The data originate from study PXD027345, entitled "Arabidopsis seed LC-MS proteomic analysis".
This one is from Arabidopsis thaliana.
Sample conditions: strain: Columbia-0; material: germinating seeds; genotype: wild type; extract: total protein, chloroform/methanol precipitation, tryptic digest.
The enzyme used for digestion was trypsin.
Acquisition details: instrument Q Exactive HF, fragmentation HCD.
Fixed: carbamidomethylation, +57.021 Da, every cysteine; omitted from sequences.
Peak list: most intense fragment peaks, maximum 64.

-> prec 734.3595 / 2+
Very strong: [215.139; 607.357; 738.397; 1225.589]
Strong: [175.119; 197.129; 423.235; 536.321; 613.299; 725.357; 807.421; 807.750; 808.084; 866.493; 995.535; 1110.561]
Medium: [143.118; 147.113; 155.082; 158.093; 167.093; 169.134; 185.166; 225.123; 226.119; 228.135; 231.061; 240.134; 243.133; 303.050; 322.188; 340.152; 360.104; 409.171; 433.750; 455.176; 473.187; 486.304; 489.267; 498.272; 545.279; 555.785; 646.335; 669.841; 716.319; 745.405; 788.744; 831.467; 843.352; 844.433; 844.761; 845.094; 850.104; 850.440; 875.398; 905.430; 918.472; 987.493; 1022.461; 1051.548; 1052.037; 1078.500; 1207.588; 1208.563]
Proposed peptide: EIDDEKMALTFR
Certainty: almost certain, 99%
Other possibilities: n/a
Modified residues: none
Molecular formula: C63H102N16O22S
Mass error: -2.1 ppm
Share of listed intensity explained: 66%
Bond coverage: 11 of 11
Precursor neutral mass: 1466.704 Da
Ions assigned: 158.093 y1-NH3 | 175.119 y1 | 215.139 a2 | 225.123 b2-H2O | 231.061 int(DD) | 243.133 b2 | 322.188 y2 | 340.152 b3-H2O | 360.104 int(DDE) | 423.235 y3 | 433.750 y7²⁺ | 455.176 b4-H2O | 473.187 b4 | 489.267 y8-H2O²⁺ | 498.272 y8²⁺ | 536.321 y4 | 555.785 y9²⁺ | 607.357 y5 | 613.299 y10²⁺ | 669.841 y11²⁺ | 725.357 parent-H2O²⁺ | 738.397 y6 | 843.352 b7-H2O | 866.493 y7 | 995.535 y8 | 1110.561 y9 | 1207.588 y10-H2O | 1208.563 y10-NH3 | 1225.589 y10